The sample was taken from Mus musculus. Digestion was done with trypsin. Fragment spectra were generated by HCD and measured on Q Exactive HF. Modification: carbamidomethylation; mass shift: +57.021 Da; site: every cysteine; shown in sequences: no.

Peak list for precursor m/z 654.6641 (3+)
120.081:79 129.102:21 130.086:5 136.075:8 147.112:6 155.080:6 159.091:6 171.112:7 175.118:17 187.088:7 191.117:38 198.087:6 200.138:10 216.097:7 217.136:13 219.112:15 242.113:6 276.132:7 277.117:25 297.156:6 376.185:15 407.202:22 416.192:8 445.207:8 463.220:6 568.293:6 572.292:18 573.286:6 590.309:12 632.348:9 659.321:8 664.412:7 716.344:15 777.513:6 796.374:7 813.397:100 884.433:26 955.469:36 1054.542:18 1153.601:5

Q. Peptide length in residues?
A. Number of residues: 18.

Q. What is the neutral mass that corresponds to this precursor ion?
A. Computed: 1960.970 Da. Method: (m/z − 1.00728) × 3.

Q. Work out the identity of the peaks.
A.
| m/z | ion |
|---|---|
| 175.12 | y1 |
| 572.29 | y4 |
| 659.32 | y5 |
| 716.34 | y6 |
| 813.40 | y7 |
| 407.20 | y7^2 |
| 884.43 | y8 |
| 955.47 | y9 |
| 1054.54 | y10 |
| 1153.60 | y11 |
| 219.11 | b2 |
| 796.37 | y7-17 |
| 416.19 | b4-18 |
| 191.12 | a2 |
| 155.08 | PG internal |
| 171.11 | VA internal |
| 198.09 | QS-18 internal |
| 216.10 | QS internal |
| 242.11 | PGS internal |
| 276.13 | FQ internal |
| 277.12 | FE internal |
| 297.16 | AAPG internal |
| 376.19 | VFE internal |
| 463.22 | SVFE internal |
| 120.08 | immonium F |
| 136.08 | immonium Y |

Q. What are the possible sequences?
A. AFQSVFEVVAAPGSPYHR
Confidence in the match: 0.99